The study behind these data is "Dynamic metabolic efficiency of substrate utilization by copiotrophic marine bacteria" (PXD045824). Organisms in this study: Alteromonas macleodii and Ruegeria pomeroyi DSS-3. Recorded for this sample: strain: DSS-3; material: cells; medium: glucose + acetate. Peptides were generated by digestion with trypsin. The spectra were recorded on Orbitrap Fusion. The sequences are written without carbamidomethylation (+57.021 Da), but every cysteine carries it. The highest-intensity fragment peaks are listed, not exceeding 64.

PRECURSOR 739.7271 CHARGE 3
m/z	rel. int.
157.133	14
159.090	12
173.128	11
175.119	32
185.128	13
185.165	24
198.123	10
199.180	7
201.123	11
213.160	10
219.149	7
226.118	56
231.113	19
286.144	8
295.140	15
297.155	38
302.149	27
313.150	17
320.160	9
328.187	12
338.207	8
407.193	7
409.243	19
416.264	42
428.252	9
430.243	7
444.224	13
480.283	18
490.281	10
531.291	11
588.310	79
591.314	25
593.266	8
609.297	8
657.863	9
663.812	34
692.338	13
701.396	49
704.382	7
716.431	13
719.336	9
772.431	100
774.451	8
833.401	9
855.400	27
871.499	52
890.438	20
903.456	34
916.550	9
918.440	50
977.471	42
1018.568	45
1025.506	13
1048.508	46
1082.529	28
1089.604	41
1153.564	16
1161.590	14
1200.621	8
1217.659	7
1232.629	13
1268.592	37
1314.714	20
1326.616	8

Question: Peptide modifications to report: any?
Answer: Modifications to report: none.

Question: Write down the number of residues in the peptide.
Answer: It has 20 residues.

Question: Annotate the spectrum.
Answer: a2 = 157.13, y1 = 175.12, b2 = 185.13, internal-QP-CO = 198.12, internal-QP = 226.12, y5-NH3^2 = 286.14, internal-PSQ-H2O = 295.14, internal-PQA = 297.16, internal-PSQ = 313.15, internal-KDY = 407.19, y3 = 416.26, b4 = 428.25, internal-PQAF = 444.22, y4 = 531.29, y5 = 588.31, b5 = 591.31, internal-PSQPQA = 609.30, y12^2 = 657.86, y6 = 701.40, y7 = 772.43, y8 = 871.50, b8 = 903.46, y9 = 1018.57, y10 = 1089.60, y11 = 1217.66, y12 = 1314.71

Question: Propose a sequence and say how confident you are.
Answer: LAKDYPSQPQAFVALGDLQR
Estimated probability: 99%
Runners-up: n/a

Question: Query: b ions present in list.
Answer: b2, b4, b5 and b8.

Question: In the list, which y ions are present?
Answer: y1, y3, y4, y5, y6, y7, y8, y9, y10, y11 and y12.

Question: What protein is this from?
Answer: TPR domain protein (SPO0317, Q5LX99, Ruegeria pomeroyi), residues 392 to 411.

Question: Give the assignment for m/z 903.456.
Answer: The ion observed at m/z 903.456 is b8. It represents the first 8 residues (LAKDYPSQ), charge 1+.